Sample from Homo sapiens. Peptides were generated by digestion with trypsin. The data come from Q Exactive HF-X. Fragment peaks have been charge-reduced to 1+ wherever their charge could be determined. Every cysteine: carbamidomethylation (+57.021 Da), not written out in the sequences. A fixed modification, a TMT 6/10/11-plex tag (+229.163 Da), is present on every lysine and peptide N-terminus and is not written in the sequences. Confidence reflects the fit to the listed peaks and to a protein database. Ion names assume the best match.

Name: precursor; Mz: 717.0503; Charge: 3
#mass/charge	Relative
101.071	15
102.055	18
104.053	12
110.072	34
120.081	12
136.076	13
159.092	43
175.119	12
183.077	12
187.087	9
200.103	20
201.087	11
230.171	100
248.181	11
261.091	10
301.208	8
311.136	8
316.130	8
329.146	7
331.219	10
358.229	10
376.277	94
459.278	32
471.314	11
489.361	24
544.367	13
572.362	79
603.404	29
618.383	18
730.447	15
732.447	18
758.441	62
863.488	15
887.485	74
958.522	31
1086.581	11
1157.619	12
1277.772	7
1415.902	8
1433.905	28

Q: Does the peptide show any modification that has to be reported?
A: No modification to report.

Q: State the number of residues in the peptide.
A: 14 residues in total.

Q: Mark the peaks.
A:
mz,ion
376.277,y1 +K
489.361,y2 +I
603.404,y3 +N
732.447,y4 +E
863.488,y5 +M
331.219,b1 +T
459.278,b2 +Q
572.362,b3 +L
758.441,b4 +W
887.485,b5 +E
958.522,b6 +A
1086.581,b7 +Q
1157.619,b8 +A
544.367,a3
730.447,a4
183.077,EA-H2O internal
200.103,AQ internal
201.087,EA internal
261.091,EM internal
311.136,EAQ-H2O internal
316.130,WE internal
329.146,EAQ internal
101.071,imm Q
102.055,imm E
104.053,imm M
159.092,imm W
230.171,whole tag

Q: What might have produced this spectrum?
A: {"TQLWEAQAEMENIK": "99%"}

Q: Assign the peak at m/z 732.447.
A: At m/z 732.447: y4, corresponding to the last 4 residues (ENIK), charge 1+.

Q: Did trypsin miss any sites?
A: None present.

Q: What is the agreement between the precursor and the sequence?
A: The m/z calculates to 717.0503, so the error is 0.0 ppm.

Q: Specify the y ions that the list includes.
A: y1, y2, y3, y4 and y5.